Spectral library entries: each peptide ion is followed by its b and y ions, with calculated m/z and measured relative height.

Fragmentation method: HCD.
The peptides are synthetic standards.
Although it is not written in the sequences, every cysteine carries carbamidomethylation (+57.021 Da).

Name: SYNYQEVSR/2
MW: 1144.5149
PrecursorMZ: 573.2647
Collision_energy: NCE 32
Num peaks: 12
175.119 80 y1
251.103 350 b2
262.151 190 y2
361.219 190 y3
365.146 160 b3
391.196 30 y6^2
448.217 10 y7^2
490.262 390 y4
528.209 50 b4
618.321 589 y5
781.384 589 y6
895.427 999 y7

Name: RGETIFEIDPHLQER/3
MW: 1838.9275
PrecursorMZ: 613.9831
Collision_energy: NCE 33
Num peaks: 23
175.119 60 y1
304.162 20 y2
341.685 340 y5^2
343.172 10 b3
390.212 999 y6^2
417.211 10 b7^2
432.220 100 y3
444.220 30 b4
447.725 20 y7^2
504.267 20 y8^2
545.304 310 y4
557.304 160 b5
648.323 20 b11^2
682.363 130 y5
704.373 110 b6
779.416 300 y6
833.415 240 b7
894.443 70 y7
946.499 30 b8
1007.527 20 y8
1061.526 529 b9
1136.569 10 y9
1158.579 10 b10

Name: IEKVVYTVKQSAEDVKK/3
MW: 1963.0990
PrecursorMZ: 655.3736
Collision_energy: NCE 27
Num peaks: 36
147.113 150 y1
243.134 340 b2
275.208 90 y2
371.229 90 b3
374.276 190 y3
452.740 60 y8^2
470.297 220 b4
489.303 50 y4
516.788 150 y9^2
566.322 60 y10^2
569.366 100 b5
594.853 60 b10^2
616.846 90 y11^2
618.346 70 y5
638.369 30 b11^2
673.888 20 b12^2
689.383 80 y6
698.378 270 y12^2
732.429 40 b6
738.409 10 b13^2
747.912 559 y13^2
776.415 190 y7
795.922 220 b14^2
797.446 649 y14^2
833.477 40 b7
845.457 90 b15^2
861.493 999 y15^2
904.473 180 y8
909.504 60 b16^2
926.015 330 y16^2
932.545 90 b8
1032.568 90 y9
1060.640 40 b9
1131.637 10 y10
1232.684 10 y11
1395.748 20 y12

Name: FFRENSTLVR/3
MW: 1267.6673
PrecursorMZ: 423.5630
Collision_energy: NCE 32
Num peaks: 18
175.119 440 y1
194.139 30 y3^2
274.187 420 y2
295.144 20 b2
347.669 20 b5^2
387.271 659 y3
391.185 10 b6^2
451.245 50 b3
487.773 330 y8^2
488.319 250 y4
561.307 999 y9^2
575.351 120 y5
580.288 60 b4
689.394 30 y6
694.331 140 b5
781.363 40 b6
818.437 50 y7
882.410 10 b7